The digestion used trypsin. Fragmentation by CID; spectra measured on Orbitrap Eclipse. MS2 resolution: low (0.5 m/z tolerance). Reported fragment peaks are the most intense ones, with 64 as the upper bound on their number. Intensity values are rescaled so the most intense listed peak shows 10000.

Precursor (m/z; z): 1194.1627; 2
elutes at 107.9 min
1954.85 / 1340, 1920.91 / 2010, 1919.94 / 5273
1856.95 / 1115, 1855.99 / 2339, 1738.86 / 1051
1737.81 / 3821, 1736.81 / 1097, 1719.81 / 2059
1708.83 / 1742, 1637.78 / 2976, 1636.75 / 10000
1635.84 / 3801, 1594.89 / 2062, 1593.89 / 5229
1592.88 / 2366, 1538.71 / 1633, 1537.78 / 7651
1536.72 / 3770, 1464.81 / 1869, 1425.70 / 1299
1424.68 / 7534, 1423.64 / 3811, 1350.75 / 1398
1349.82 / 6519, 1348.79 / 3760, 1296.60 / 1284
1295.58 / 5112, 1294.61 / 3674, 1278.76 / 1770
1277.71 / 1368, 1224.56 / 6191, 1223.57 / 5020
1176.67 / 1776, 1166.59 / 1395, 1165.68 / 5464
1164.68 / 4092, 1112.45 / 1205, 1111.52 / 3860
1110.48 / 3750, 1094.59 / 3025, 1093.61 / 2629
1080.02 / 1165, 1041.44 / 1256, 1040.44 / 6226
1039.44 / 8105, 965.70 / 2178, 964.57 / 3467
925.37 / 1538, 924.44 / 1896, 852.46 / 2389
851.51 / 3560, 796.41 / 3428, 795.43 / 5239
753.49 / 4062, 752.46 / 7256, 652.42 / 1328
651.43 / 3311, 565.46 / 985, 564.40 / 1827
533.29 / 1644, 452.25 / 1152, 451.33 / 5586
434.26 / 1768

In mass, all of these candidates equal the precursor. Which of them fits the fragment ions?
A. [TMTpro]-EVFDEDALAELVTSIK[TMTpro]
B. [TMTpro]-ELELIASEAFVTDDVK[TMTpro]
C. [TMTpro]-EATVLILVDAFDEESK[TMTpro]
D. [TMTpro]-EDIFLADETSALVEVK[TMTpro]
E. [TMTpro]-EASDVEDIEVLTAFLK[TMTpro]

Which one? A, [TMTpro]-EVFDEDALAELVTSIK[TMTpro]. Tally of matched b and y ions: 23 for A, 2 for B, 3 for C, 4 for D and 4 for E.

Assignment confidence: 99%
Explained peaks:
- 434.26: b1
- 451.33: y1
- 452.25: y1 13C
- 533.29: b2
- 564.40: y2
- 651.43: y3
- 752.46: y4
- 753.49: y4 13C
- 795.43: b4
- 796.41: b4 13C
- 851.51: y5
- 852.46: y5 13C
- 924.44: b5
- 964.57: y6
- 965.70: y6 13C
- 1039.44: b6
- 1040.44: b6 13C
- 1093.61: y7
- 1110.48: b7
- 1164.68: y8
- 1223.57: b8
- 1277.71: y9
- 1294.61: b9
- 1348.79: y10
- 1423.64: b10
- 1536.72: b11
- 1592.88: y12
- 1635.84: b12
- 1708.83: a13
- 1736.81: b13